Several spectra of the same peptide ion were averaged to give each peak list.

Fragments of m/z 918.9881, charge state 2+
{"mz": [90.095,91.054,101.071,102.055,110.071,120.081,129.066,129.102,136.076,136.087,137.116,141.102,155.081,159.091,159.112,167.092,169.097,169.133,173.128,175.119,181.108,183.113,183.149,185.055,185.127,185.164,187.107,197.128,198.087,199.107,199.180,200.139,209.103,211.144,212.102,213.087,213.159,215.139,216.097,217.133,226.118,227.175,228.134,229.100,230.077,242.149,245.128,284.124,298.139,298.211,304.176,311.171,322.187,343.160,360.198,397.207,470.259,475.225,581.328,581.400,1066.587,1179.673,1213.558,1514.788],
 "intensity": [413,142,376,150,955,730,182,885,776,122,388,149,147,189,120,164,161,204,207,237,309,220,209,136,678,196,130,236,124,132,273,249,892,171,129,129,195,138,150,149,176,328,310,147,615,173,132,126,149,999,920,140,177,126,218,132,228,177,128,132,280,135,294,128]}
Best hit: DNISLDLGNNAEAVILR[Label:13C(6)15N(4)]
Probability: 90%
PTMs: a heavy SILAC label on R17
Molecular formula: C71[13C]6H131N19[15N]4O28
Monoisotopic mass: 1835.9617 Da
Protein match: Transcription termination/antitermination protein NusA (nusA, P0AFF6)
Position in protein: 148-164
Protein's organism: Escherichia coli
Residues whose order the peaks leave open: D1-N2, S4-D6, G8-E12, A13-I15
Assignments: immonium E (102.055), y1 (185.127), b2 (230.077), y2 (298.211), b3 (343.160), y11-H2O++ (581.328), y5 (581.400), y10 (1066.587), y11 (1179.673)

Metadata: Sample: Escherichia coli. Which fragmentation method? HCD.